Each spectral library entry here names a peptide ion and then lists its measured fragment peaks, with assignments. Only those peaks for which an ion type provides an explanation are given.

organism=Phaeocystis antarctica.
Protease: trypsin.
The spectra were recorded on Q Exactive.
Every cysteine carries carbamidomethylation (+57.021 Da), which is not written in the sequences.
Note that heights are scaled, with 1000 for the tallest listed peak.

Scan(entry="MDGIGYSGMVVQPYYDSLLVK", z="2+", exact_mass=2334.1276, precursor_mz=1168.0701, mzs=[171.11,201.12,228.13,246.18,247.07,304.10,343.16,359.26,389.18,424.18,539.21,559.38,626.24,739.33,1097.59,1207.63,1208.61,1225.65,1324.71,1423.78,1611.85,1698.89], intensities=[113,66,87,76,135,619,105,85,338,84,145,156,122,99,1000,106,456,120,155,312,141,373], annotation=["int(GI)","int(SL)","int(VQ)","y2+","b2+","b3+","int(DGIG)","y3+","int(QPY)","int(PYY)","int(PYYD)","y5+","int(PYYDS)","int(PYYDSL)","y9+","y10-H2O+","y10-NH3+","y10+","y11+","y12+","y14+","y15+"])
Probability: 99%

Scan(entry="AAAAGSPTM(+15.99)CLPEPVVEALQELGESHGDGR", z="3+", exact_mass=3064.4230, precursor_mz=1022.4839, mzs=[211.14,214.12,227.10,232.14,258.11,271.14,285.16,300.15,313.15,324.15,346.14,404.19,411.20,423.22,429.21,496.27,506.18,619.26,628.28,757.33,814.34,896.94,927.43,1009.98,1047.45,1056.46,1184.53,1297.61,1368.66,1497.68,1596.75,1792.90,2018.98], intensities=[87,601,165,594,112,86,110,126,155,105,89,165,173,158,95,183,121,367,479,117,1000,492,586,723,132,568,509,361,372,324,373,364,464], annotation=["int(LP)","b3+","int(PE)","y2+","int(QE)","int(AAAG)","b4+","int(VEA)","int(AGSP)","int(PEP)","int(PTM(+15.99))","y4+","b6-H2O+","int(PEPV)","b6+","int(PVVEA)","int(PTM(+15.99)C)","int(PTM(+15.99)CL)","y6+","y7+","y8+","y17++","y9+","y19++","b11+","y10+","y11+","y12+","y13+","y14+","y15+","y17+","y19+"])
Probability: 99%

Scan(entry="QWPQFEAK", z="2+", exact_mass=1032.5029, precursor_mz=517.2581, mzs=[84.04,84.08,101.07,101.11,102.06,120.08,129.10,130.09,147.11,159.09,200.14,201.12,218.15,287.15,297.13,360.19,373.18,494.26,502.23,605.29,622.31,719.37], intensities=[255,541,206,39,239,1000,510,203,465,184,123,247,332,324,178,69,56,58,141,56,45,359], annotation=["imm E-H2O","imm K-NH3","a1+","imm K","imm E","imm F","y1-H2O+","y1-NH3+","y1+","imm W","y2-H2O+","y2-NH3+","y2+","a2+","b2-H2O+","y6++","int(PQF)","y4+","int(PQFE)","y5-NH3+","y5+","y6+"])
Probability: 98%

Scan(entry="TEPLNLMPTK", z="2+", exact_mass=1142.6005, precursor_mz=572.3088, mzs=[84.04,84.08,86.10,87.06,102.06,104.05,129.10,130.09,147.11,203.10,231.10,300.15,325.19,345.21,438.27,457.26,476.25,703.38,816.46,913.51], intensities=[224,260,1000,23,202,131,301,146,191,226,77,67,73,138,67,64,34,99,59,71], annotation=["imm E-H2O","imm K-NH3","imm L/I","imm N","imm E","imm M","y1-H2O+","y1-NH3+","y1+","a2+","b2+","a3+","int(PLN)","y3+","int(PLNL)","y8++","y4+","y6+","y7+","y8+"])
Probability: 99%